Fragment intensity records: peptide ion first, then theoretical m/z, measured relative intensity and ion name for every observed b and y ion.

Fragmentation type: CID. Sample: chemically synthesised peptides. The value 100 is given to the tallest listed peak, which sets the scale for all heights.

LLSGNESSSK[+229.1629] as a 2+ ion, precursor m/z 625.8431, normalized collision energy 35
227.175 14 b2
314.207 8 b3
371.229 8 b4
376.276 43 y1
440.732 10 y6(2+)
463.308 63 y2
469.243 16 y7(2+)
485.272 14 b5
550.340 67 y3
569.301 8 y9(2+)
614.314 22 b6
637.372 100 y4
701.346 10 b7
766.414 22 y5
788.378 4 b8
875.411 2 b9
880.457 8 y6
937.479 10 y7
1024.511 14 y8

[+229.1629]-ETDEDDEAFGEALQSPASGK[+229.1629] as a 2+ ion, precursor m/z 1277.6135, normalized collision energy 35
359.213 1 b1
376.276 5 y1
433.297 8 y2
460.260 4 b2
520.329 16 y3
575.287 48 b3
591.366 7 y4
688.419 80 y5
704.330 12 b4
775.451 72 y6
819.357 71 b5
868.439 4 y15(2+)
903.510 20 y7
934.384 100 b6
990.473 2 y17(2+)
1016.594 31 y8
1047.987 2 y18(2+)
1063.427 39 b7
1087.631 47 y9
1098.511 2 y19(2+)
1134.464 42 b8
1216.673 13 y10
1281.532 5 b9
1338.553 9 b10
1420.763 25 y12
1467.596 37 b11
1491.800 21 y13
1538.633 32 b12
1620.843 38 y14
1651.717 25 b13
1735.870 29 y15
1779.776 30 b14
1850.897 9 y16
1866.808 21 b15
1963.861 2 b16
1979.940 14 y17

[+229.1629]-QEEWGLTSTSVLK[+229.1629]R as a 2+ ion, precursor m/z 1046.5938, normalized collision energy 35
358.229 27 b1
487.271 50 b2
510.324 1 y7(2+)
532.377 12 y2
616.314 100 b3
617.390 20 y9(2+)
645.461 19 y3
738.940 30 y11(2+)
744.529 12 y4
802.393 62 b4
803.462 42 y12(2+)
831.561 26 y5
859.415 73 b5
867.983 17 y13(2+)
932.609 23 y6
959.538 71 b13(2+)
972.499 64 b6
1019.641 58 y7
1073.547 19 b7
1120.689 76 y8
1160.578 9 b8
1233.773 33 y9
1261.626 7 b9
1290.794 96 y10
1348.658 7 b10
1447.727 8 b11
1476.874 86 y11
1560.811 15 b12
1605.916 35 y12
1734.959 30 y13
1918.069 32 b13

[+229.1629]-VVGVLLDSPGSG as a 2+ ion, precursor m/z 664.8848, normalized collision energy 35
317.146 46 y4
329.239 7 b1
404.178 17 y5
428.307 4 b2
485.328 2 b3
519.205 9 y6
584.397 23 b4
632.289 12 y7
697.481 17 b5
745.373 13 y8
810.565 26 b6
901.463 2 y10
925.592 31 b7
1000.531 3 y11
1012.624 100 b8
1166.698 1 b10

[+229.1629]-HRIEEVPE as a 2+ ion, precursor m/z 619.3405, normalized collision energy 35
245.113 48 y2
344.182 3 y3
367.229 3 b1
383.232 13 b4(2+)
447.753 90 b5(2+)
473.224 2 y4
497.288 100 b6(2+)
523.330 6 b2
545.814 34 b7(2+)
602.267 12 y5
636.414 2 b3
765.457 5 b4
871.452 4 y7
894.500 25 b5
993.568 82 b6

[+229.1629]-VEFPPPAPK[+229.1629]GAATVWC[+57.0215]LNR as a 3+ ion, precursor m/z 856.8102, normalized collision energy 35
329.239 11 b1
402.246 2 y3
458.281 34 b2
474.740 3 y7(2+)
545.777 1 y9(2+)
562.277 2 y4
574.287 2 y10(2+)
605.350 42 b3
702.402 15 b4
711.431 13 b9(2+)
739.942 3 b10(2+)
748.356 7 y5
752.916 2 y11(2+)
775.461 9 b11(2+)
799.455 4 b5
801.443 86 y12(2+)
810.979 4 b12(2+)
836.961 8 y13(2+)
847.424 7 y6
861.503 2 b13(2+)
885.488 20 y14(2+)
896.508 4 b6
911.037 9 b14(2+)
934.014 41 y15(2+)
948.472 6 y7
967.545 17 b7
982.541 100 y16(2+)
1004.077 3 b15(2+)
1019.509 5 y8
1056.075 23 y17(2+)
1064.598 2 b8
1084.092 4 b16(2+)
1090.546 3 y9
1120.596 12 y18(2+)
1140.634 2 b17(2+)
1147.568 11 y10
1197.656 9 b18(2+)
1601.878 5 y12
1672.915 1 y13
1769.968 2 y14
1867.021 2 y15

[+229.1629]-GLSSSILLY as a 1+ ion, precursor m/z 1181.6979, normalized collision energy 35
400.276 2 b2
487.308 3 b3
574.340 5 b4
661.372 17 b5
774.456 37 b6
887.540 82 b7
1000.624 100 b8

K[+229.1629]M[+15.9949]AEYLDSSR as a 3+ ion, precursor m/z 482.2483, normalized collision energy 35
288.672 14 b3(2+)
353.194 100 b4(2+)
370.682 29 y6(2+)
434.725 86 b5(2+)
464.210 86 y4
470.722 43 y8(2+)
491.267 100 b6(2+)
505.301 29 b2
548.781 43 b7(2+)
576.338 14 b3
577.294 57 y5
635.813 14 b9(2+)
705.380 29 b4
740.357 57 y6

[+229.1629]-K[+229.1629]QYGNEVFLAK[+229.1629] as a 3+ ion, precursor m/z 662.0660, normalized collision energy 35
280.702 1 y3(2+)
294.218 2 b1(2+)
358.247 5 b2(2+)
376.276 20 y1
439.779 9 b3(2+)
447.313 47 y2
468.292 4 y6(2+)
525.311 17 b5(2+)
560.397 39 y3
587.428 3 b1
589.832 100 b6(2+)
639.366 79 b7(2+)
699.385 11 y10(2+)
707.465 70 y4
712.901 93 b8(2+)
715.487 3 b2
769.443 51 b9(2+)
804.961 21 b10(2+)
806.534 25 y5
878.550 12 b3
935.576 6 y6
1049.619 3 y7
1106.641 3 y8
1178.657 3 b6
1269.704 1 y9
1277.725 3 b7
1424.794 1 b8

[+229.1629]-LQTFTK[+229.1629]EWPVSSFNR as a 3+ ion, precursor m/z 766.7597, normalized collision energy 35
343.254 11 b1
436.230 2 y3
471.313 9 b2
523.262 4 y4
572.361 6 b3
589.371 20 b6(2+)
610.294 10 y5
653.892 100 b7(2+)
709.363 5 y6
719.429 5 b4
739.901 4 y10(2+)
746.932 74 b8(2+)
790.425 12 y11(2+)
795.458 7 b9(2+)
806.416 55 y7
820.477 4 b5
844.992 23 b10(2+)
863.959 11 y12(2+)
888.508 10 b11(2+)
914.483 12 y13(2+)
932.024 5 b12(2+)
978.512 28 y14(2+)
992.495 32 y8
1005.559 4 b13(2+)
1062.580 36 b14(2+)
1121.537 8 y9
1306.777 2 b7
1492.856 2 b8

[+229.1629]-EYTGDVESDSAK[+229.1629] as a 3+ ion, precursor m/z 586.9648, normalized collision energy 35
267.676 2 y3(2+)
325.190 1 y4(2+)
359.213 9 b1
368.706 3 y5(2+)
376.276 100 y1
433.227 17 y6(2+)
447.313 76 y2
482.761 9 y7(2+)
522.276 14 b2
534.345 56 y3
540.275 4 y8(2+)
568.785 17 y9(2+)
619.309 15 y10(2+)
623.324 3 b3
649.372 36 y4
680.345 5 b4
700.841 3 y11(2+)
736.404 57 y5
795.372 10 b5
865.446 20 y6
894.441 11 b6
964.515 1 y7
1023.483 2 b7

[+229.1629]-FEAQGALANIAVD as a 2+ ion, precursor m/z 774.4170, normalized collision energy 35
304.150 17 y3
417.234 17 y4
531.277 33 y5
602.314 100 y6
705.377 33 b4
715.398 67 y7
762.398 17 b5
833.435 83 b6
946.520 83 b7
1017.557 100 b8
1131.600 50 b9
1244.684 67 b10
1315.721 17 b11